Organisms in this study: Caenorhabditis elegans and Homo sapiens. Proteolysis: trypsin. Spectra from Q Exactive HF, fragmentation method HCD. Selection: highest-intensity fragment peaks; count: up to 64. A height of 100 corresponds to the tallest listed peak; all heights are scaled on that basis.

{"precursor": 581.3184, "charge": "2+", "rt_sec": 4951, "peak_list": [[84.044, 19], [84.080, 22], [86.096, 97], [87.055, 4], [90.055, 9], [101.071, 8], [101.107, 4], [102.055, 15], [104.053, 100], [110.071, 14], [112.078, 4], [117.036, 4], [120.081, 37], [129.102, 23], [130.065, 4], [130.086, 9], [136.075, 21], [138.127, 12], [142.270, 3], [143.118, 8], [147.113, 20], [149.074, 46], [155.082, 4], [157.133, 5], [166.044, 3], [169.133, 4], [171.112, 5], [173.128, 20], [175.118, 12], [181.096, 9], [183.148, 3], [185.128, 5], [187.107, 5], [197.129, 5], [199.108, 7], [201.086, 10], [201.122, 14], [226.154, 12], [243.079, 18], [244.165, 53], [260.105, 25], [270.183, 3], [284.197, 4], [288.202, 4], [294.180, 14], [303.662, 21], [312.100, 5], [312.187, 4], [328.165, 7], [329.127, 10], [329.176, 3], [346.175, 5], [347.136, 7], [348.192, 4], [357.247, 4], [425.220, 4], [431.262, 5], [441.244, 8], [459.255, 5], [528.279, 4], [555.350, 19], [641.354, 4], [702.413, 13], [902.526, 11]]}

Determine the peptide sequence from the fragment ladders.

A precursor at m/z 581.3184 with charge 2+ means a neutral mass of 1160.622 Da.

The y-ion series, read from the C-terminus, with a start of 19.018 (water plus a proton):
y1 147.113: +128.095 = K
y2 244.165: +97.052 = P
y3 357.247: +113.082 = L/I
y5 555.350: +198.103 = a gap (could be P + T, in either order)
y6 702.413: +147.063 = F
y8 902.526: +200.113 = a gap (could be L/I + S, or T + V, in either order)
The last y ion falls 259.10 short of MH+, which corresponds to a gap (could be C(+57.02) + V, or M + Q, in either order)

b series, N-terminal end first, starting from the mass of a proton (1.007):
b2 260.105: +259.098 = a gap (could be C(+57.02) + V, or M + Q, in either order)
b3 347.136: +87.031 = S

Across the two ladders, b 347.136 to the complement of y 702.413: 113.09 = L/I

Result: <gap 259.098>SLF<gap 198.103>LPK, incomplete where a mass is shown. L is written for L/I.

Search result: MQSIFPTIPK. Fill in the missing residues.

MQ accounts for the 259.098 gap (calc. 259.099).
PT accounts for the 198.103 gap (calc. 198.100).
The whole peptide comes to 1160.626 Da, against 1160.622 measured.

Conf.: 99%
Identified fragments: 84.044 is immonium Q-NH3, 84.080 is immonium K-NH3, 86.096 is immonium L/I, 101.071 is immonium Q, 101.107 is immonium K, 104.053 is immonium M, 120.081 is immonium F, 129.102 is y(1)-H2O, 130.086 is y(1)-NH3, 147.113 is y(1), 171.112 is internal-PT-CO, 173.128 is internal-SI-CO, 181.096 is internal-PT-H2O, 199.108 is internal-PT, 201.122 is internal-SI, 226.154 is y(2)-H2O, 243.079 is b(2)-NH3, 244.165 is y(2), 260.105 is b(2), 328.165 is internal-FPT-H2O, 329.127 is b(3)-H2O, 346.175 is internal-FPT, 347.136 is b(3), 348.192 is internal-SIF, 357.247 is y(3), 459.255 is internal-IFPT, 555.350 is y(5), 702.413 is y(6), 902.526 is y(8)